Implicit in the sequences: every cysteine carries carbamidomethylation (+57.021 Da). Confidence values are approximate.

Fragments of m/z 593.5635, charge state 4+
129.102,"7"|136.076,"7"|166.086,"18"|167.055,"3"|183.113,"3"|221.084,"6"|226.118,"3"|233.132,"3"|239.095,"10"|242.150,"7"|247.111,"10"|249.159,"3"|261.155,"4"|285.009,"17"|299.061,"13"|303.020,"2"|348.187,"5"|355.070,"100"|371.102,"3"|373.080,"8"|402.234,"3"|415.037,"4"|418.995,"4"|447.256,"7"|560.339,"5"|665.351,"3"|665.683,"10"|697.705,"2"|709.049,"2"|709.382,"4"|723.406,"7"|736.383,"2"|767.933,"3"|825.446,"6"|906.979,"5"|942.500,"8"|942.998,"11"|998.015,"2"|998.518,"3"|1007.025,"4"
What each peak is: {"y2": 261.16, "y3": 348.19, "y4": 447.26, "y5": 560.34, "y6": 723.41, "y13++": 767.93, "y14++": 825.45, "y15++": 906.98, "y16++": 942.50, "y18+++": 709.05, "b2": 247.11, "y1-H2O": 129.10, "y3-NH3++": 166.09, "y17-NH3++": 998.02, "b2-CH4SO": 183.11, "immonium Y": 136.08, "y18+++ isotope": 709.38, "y16++ isotope": 943.00, "y17-NH3++ isotope": 998.52}
Putative IDs:
- VM[Oxidation]LQAYDEGRLDKLYIVSNK (prob. 99%)
PTMs: oxidation on M2; Formula: C105H171N27O33S; Theoretical neutral mass: 2370.2253 Da; Precursor mass error: -0.2 ppm; Intensity explained: 36%; Cleavages seen: 10 of 19; Protein: ATP synthase gamma chain (atpG, P0ABA8); Neutral mass: 2370.225 Da

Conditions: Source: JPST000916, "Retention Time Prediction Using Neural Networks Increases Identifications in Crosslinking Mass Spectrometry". organism=Escherichia coli. The sample: material: Fanconi anaemia monoubiquitin ligase complex; extract: SCX fractionation; fraction: SCX 25 to 28. The peptides come from proteins digested with trypsin. The measurements were made on Q Exactive.